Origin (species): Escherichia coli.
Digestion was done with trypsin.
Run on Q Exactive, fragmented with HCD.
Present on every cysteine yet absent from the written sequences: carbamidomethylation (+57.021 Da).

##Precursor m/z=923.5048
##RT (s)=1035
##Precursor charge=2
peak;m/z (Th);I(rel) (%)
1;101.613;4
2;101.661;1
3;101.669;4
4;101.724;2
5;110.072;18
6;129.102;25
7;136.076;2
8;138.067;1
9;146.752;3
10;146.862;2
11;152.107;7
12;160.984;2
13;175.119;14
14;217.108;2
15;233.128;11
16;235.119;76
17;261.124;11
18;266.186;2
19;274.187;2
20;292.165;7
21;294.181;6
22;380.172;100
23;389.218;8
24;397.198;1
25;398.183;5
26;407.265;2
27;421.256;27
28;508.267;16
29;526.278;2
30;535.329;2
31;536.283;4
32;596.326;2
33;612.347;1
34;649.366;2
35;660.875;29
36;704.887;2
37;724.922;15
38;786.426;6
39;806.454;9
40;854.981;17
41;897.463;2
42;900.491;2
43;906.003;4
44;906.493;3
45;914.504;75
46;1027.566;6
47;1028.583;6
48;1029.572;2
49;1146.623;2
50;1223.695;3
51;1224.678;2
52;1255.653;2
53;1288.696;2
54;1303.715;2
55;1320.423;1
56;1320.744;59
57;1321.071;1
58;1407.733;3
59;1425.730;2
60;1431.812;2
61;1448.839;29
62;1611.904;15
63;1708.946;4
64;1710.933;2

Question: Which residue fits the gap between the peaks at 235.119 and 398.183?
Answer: The distance between the peaks is 163.064, which fits the residue mass of tyrosine (Y), 163.063.

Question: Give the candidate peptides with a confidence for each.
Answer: HPYKPK(cr)LQHIDFVR, probable

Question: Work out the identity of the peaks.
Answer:
y1 175.119
y2 274.187
y3 421.256
y4 536.283
y5 649.366
y6 786.426
y8 1027.566
y9 1223.695
y9(2+) 612.347
y10 1320.744
y10(2+) 660.875
y11 1448.839
y11(2+) 724.922
y12 1611.904
y12(2+) 806.454
y13 1708.946
y13(2+) 854.981
b2 235.119
b3 398.183
b4 526.278
y7-NH3 897.463
y10-NH3 1303.715
y11-NH3 1431.812
b2-H2O 217.108
b3-H2O 380.172
b4-H2O 508.267
precursor-H2O(2+) 914.504
int(PY-CO) 233.128
int(PY) 261.124
int(PK(cr)-CO) 266.186
int(YK) 292.165
int(PK(cr)) 294.181
int(PYK) 389.218
int(PK(cr)L) 407.265
imm. H 110.072
imm. Y 136.076

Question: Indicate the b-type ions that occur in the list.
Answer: b2, b3 and b4.